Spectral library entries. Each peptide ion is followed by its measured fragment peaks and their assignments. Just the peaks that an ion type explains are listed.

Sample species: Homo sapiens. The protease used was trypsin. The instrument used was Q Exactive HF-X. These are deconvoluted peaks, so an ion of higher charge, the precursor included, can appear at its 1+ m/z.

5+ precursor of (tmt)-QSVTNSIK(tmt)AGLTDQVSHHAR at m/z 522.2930
(101.071,0.128) "imm Q"; (110.072,0.335) "imm H"
(175.119,0.317) "y1"; (230.171,1.000) "intact tag"
(358.230,0.297) "b1"; (383.216,0.178) "y3"
(427.253,0.174) "b2-18"; (445.262,0.667) "b2"
(486.325,0.132) "internal K(tmt)AG"; (516.336,0.174) "a3"
(520.276,0.172) "y4"; (544.331,0.344) "b3"
(607.308,0.471) "y5"; (627.368,0.112) "b4-18"
(645.379,0.229) "b4"; (706.377,0.171) "y6"
(817.408,0.165) "y7-17"; (828.443,0.111) "b6-18"
(834.435,0.155) "y7"; (949.461,0.201) "y8"
(1050.510,0.265) "y9"; (1648.911,0.133) "y13"
Probability: 99%

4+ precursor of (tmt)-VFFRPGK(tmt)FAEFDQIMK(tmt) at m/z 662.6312
(101.071,0.055) "imm Q"; (104.053,0.047) "imm M"
(120.081,0.141) "imm F"; (230.171,0.419) "intact tag"
(301.245,0.045) "a1"; (329.240,0.074) "b1"
(376.277,0.425) "y1"; (476.308,0.056) "b2"
(507.318,0.469) "y2"; (620.402,0.117) "y3"
(731.435,0.089) "y4-17"; (748.461,0.076) "y4"
(779.479,0.056) "b4"; (1609.967,0.098) "a10"
(1637.964,0.148) "b10"; (1883.032,0.051) "b12-17"
(1900.059,1.000) "b12"; (2000.122,0.171) "a13"
(2028.117,0.277) "b13"; (2647.512,0.215) "p"
Probability: 99%

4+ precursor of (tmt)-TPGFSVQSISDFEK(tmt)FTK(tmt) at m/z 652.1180
(101.071,0.137) "imm Q"; (120.081,0.402) "imm F"
(198.088,0.159) "internal QS-18"; (216.099,0.065) "internal QS"
(228.135,0.067) "internal VQ"; (230.171,0.533) "intact tag"
(303.224,0.086) "a1"; (331.219,0.504) "b1"
(376.277,0.231) "y1"; (477.325,0.177) "y2"
(485.294,0.391) "b3"; (604.369,0.178) "a4"
(624.394,0.181) "y3"; (632.363,0.451) "b4"
(691.399,0.120) "a5"; (701.384,0.787) "b5-18"
(719.395,0.931) "b5"; (790.469,0.093) "a6"
(800.453,0.117) "b6-18"; (818.464,0.287) "b6"
(946.523,0.062) "b7"; (981.653,0.235) "y4"
(1015.544,0.183) "b8-18"; (1033.555,0.073) "b8"
(1110.696,0.185) "y5"; (1257.765,0.612) "y6"
(1372.792,0.275) "y7"; (1459.824,1.000) "y8"
(1572.909,0.238) "y9"; (1659.941,0.498) "y10"
(1769.978,0.261) "y11-18"; (1788.000,0.155) "y11"
Probability: 99%

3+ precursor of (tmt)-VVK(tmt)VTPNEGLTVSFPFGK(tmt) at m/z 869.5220
(120.081,0.177) "imm F"; (230.171,1.000) "intact tag"
(301.245,0.060) "a1"; (329.240,0.090) "b1"
(376.277,0.163) "y1"; (433.299,0.233) "y2"
(580.367,0.134) "y3"; (677.421,0.714) "y4"
(785.568,0.133) "b3"; (824.489,0.094) "y5"
(884.636,0.156) "b4"; (911.523,0.167) "y6"
(985.685,0.327) "b5"; (1196.780,0.118) "b7"
(1297.830,0.070) "a8"; (1325.824,0.184) "b8"
(1382.846,0.399) "b9"; (1467.936,0.117) "a10"
(1495.930,0.272) "b10"; (1578.968,0.212) "b11-18"
(1596.979,0.177) "b11"; (1765.069,0.104) "b13-18"
Probability: 99%